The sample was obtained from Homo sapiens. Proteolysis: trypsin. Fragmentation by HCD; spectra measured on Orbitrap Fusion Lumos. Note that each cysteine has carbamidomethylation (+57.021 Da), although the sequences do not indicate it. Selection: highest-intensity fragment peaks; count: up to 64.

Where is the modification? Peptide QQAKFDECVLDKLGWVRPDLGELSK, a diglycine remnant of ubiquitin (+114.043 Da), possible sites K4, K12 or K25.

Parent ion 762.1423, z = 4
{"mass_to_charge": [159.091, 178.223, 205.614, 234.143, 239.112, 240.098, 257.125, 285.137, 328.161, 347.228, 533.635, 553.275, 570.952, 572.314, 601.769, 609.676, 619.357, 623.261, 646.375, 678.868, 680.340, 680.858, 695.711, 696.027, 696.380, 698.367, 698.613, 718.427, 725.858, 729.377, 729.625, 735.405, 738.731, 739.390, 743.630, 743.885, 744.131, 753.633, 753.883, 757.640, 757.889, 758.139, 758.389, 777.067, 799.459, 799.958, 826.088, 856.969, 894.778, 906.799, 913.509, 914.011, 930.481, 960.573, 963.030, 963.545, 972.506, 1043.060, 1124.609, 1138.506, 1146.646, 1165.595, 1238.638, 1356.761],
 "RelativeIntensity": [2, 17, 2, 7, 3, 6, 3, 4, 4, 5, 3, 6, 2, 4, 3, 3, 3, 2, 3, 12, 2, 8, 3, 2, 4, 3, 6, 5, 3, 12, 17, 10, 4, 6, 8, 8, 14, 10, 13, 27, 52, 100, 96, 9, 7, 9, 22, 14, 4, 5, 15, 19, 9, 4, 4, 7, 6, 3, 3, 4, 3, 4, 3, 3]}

It sits on K4: QQAK[+114.0429]FDECVLDKLGWVRPDLGELSK. y21+++ at 826.088, y15++ at 856.969 and y16++ at 913.509: consistent with K4, not with K12. A fit to y21+++ at 826.088, y15++ at 856.969 and y16++ at 913.509 is obtained with K4 and not with K25.

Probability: 0.99
Identified fragments: 159.09 -> immonium W, 234.14 -> y2, 239.11 -> b2-H2O, 240.10 -> b2-NH3, 257.13 -> b2, 328.16 -> b3, 347.23 -> y3, 553.28 -> b4-NH3, 601.77 -> b9-H2O++, 646.38 -> y6, 678.87 -> y12++, 695.71 -> y18+++, 735.41 -> y13++, 738.73 -> y19+++, 757.64 -> precursor-H2O++++, 757.89 -> precursor-NH3++++, 758.14 -> precursor-NH3++++ isotope, 758.39 -> precursor-NH3++++ 2nd isotope, 777.07 -> y20+++, 799.46 -> y14++, 799.96 -> y14++ isotope, 826.09 -> y21+++, 856.97 -> y15++, 906.80 -> y22+++, 913.51 -> y16++, 914.01 -> y16++ isotope, 930.48 -> y23+++, 1043.06 -> y18++, 1238.64 -> y21++